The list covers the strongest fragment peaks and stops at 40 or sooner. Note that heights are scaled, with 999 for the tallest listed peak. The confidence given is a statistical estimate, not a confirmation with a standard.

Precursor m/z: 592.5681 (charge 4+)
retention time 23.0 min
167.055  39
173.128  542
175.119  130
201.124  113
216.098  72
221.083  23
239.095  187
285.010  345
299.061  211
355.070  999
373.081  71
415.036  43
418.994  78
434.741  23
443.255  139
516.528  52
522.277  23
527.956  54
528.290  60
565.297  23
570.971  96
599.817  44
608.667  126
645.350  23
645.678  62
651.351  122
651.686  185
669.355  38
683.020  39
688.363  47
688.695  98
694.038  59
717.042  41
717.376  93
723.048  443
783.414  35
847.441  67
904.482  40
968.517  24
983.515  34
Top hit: SLSQQIENIRSPEGSRKNPAR
Reliability: 0.90
PTMs: none
Precursor error: +0.8 ppm
Explained intensity: 47%
Taxon: Homo sapiens
Observed mass: 2366.243 Da
Order not shown by the fragments: S1-L2, N8-R10, S11-E13, G14-A20
Fragment annotation: a(2) 173.128, y(1) 175.119, b(2) 201.124, SQ internal 216.098, y(8)-NH3^2 434.741, y(8)^2 443.255, y(14)^3 527.956, y(14)^3 iso1 528.290, y(15)^3 570.971, y(11)^2 599.817, y(16)^3 608.667, y(17)^3 651.351, y(17)^3 iso1 651.686, y(12)-NH3^2 669.355, y(18)^3 694.038, y(19)^3 723.048, y(15)-NH3^2 847.441

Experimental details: Derived from Homo sapiens. Experimental condition: strain: primary adipose-derived stem cells; medium: StemPro E8 serum- and albumin-free medium; time: 24 h preconditioning; method: nanoUPLC C18 reversed phase, Q Exactive Plus, positive mode, label-free. Digested with trypsin. Fragmentation by HCD.